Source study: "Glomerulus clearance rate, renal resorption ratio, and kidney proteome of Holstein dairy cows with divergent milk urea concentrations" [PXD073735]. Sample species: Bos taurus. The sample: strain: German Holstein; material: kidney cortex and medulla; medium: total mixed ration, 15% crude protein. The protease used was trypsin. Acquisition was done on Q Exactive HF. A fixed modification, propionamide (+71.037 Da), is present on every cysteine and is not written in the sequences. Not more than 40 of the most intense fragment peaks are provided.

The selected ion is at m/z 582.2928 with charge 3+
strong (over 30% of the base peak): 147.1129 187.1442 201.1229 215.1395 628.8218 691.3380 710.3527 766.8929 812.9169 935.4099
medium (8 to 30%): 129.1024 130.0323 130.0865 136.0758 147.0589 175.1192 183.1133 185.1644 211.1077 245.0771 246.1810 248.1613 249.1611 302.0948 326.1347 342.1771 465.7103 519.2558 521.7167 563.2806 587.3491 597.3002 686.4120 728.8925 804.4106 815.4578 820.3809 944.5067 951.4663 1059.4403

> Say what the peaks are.
129.1024: y1-H2O; 130.0865: y1-NH3; 147.0589: a1; 147.1129: y1; 246.1810: y2; 465.7103: b7++; 521.7167: b8-NH3++; 587.3491: y5; 686.4120: y6; 728.8925: y12++; 815.4578: y7; 944.5067: y8; 1059.4403: b8

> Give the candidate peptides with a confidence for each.
CNIRNEEEVNNLVK
Certainty: high, 99%

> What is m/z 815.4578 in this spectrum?
The signal at m/z 815.4578 is annotated y7: the last 7 residues (EVNNLVK), charge 1+.

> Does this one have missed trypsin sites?
The count is 1, after R4.

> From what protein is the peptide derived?
Peroxisomal trans-2-enoyl-CoA reductase (PECR, A0AAA9TJG9), residues 81 to 94.

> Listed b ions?
b7 and b8.